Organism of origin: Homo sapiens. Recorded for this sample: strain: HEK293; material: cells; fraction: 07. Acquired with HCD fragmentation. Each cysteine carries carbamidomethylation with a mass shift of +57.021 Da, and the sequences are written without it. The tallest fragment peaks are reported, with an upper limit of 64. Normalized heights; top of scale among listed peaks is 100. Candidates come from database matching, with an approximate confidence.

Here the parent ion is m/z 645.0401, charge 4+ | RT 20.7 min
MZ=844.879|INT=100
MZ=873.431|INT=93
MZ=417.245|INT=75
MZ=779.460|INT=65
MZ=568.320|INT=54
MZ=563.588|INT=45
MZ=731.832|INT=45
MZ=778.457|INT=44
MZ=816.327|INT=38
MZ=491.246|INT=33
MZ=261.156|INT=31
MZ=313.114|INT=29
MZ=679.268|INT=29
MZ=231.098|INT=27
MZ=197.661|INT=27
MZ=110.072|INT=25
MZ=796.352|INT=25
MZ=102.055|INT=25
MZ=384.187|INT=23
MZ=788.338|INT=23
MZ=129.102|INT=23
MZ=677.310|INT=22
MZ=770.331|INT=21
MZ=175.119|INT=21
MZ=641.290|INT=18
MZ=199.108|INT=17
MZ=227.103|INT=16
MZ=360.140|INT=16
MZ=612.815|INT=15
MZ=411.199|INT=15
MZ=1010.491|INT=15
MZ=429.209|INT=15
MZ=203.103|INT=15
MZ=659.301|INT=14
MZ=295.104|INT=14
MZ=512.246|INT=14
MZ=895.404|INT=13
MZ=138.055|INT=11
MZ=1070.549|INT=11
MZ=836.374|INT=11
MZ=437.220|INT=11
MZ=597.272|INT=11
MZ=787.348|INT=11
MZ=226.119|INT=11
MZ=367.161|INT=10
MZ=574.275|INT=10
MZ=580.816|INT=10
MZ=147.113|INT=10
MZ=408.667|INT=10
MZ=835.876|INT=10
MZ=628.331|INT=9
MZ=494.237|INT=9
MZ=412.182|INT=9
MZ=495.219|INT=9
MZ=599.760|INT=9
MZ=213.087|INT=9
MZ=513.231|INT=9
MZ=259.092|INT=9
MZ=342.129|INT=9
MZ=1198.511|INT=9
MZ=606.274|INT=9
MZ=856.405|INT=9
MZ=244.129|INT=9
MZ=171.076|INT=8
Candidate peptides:
#1 QSNVTEETPEGEEHHPVADTENK - 0.99
Formula: C105H161N31O45
Calculated mass: 2576.1263 Da
Intensity explained: 65%
Protein match: SERPINE1 mRNA-binding protein 1 (SERBP1, Q8NC51)
Organism: Homo sapiens
Annotated peaks: 102.055 [Imm-E], 110.072 [Imm-H], 129.102 [y1-H2O+], 147.113 [y1+], 199.108 [TP internal], 203.103 [TE-CO internal], 213.087 [TE-H2O internal], 227.103 [PE internal], 231.098 [TE internal], 244.129 [y2-NH3+], 259.092 [EE internal], 261.156 [y2+], 313.114 [b3-NH3+], 342.129 [TEE-H2O internal], 360.140 [TEE internal], 411.199 [b4-H2O+], 412.182 [b4-NH3+], 429.209 [b4+], 437.220 [y8++], 491.246 [y4+], 512.246 [b5-H2O+], 513.231 [b5-NH3+], 563.588 [y15+++], 574.275 [y10++], 597.272 [y16+++], 606.274 [y5+], 641.290 [b6-H2O+], 659.301 [b6+], 677.310 [y6+], 679.268 [PEGEEH internal], 731.832 [y13++], 770.331 [b7-H2O+], 787.348 [y14-H2O++], 788.338 [b7+], 796.352 [y14++], 835.876 [y15-H2O++], 836.374 [y15-H2O++ M+1], 844.879 [y15++], 856.405 [y8-NH3+], 873.431 [y8+], 895.404 [y16++], 1010.491 [y9+]